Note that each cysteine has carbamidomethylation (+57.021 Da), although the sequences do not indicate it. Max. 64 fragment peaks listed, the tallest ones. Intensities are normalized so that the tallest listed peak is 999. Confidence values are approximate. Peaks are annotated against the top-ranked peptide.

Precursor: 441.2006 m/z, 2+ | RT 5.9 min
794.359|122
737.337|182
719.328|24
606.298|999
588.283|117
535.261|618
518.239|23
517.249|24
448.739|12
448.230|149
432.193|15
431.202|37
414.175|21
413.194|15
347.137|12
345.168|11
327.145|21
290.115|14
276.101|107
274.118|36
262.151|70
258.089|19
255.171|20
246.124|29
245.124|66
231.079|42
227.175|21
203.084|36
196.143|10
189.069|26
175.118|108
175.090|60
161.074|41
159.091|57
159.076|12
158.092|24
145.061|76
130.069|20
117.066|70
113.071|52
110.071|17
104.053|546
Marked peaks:
y_1 +R 175.118
y_2 +S 262.151
y_3 +W 448.230
y_4 +S 535.261
y_5 +A 606.298
y_6 +M 737.337
y_7 +G 794.359
b_2 +SG 145.061
b_3 +M 276.101
b_4 +A 347.137
y_1-NH3 158.092
y_2-NH3 245.124
y_3-NH3 431.202
y_4-H2O 517.249
y_4-NH3 518.239
y_5-H2O 588.283
y_6-H2O 719.328
b_3-H2O 258.089
a_2 117.066
precursor-H2O 2+ 432.193
int. AS 159.076
int. GM-CO 161.074
int. MA-CO 175.090
int. GM 189.069
int. MA 203.084
int. SW-CO 246.124
int. SW 274.118
int. MAS 290.115
imm M 104.053
imm W 159.091
Call: SGMASWSR - 0.99
PTMs: none
Chemical formula: C36H56N12O12S
Bonds covered: 7 of 7
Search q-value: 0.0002
Precursor neutral mass: 880.387 Da

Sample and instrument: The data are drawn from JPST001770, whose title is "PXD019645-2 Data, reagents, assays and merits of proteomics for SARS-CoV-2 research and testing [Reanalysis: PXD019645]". The digesting enzyme was trypsin. Acquisition instrument: Orbitrap Fusion Lumos.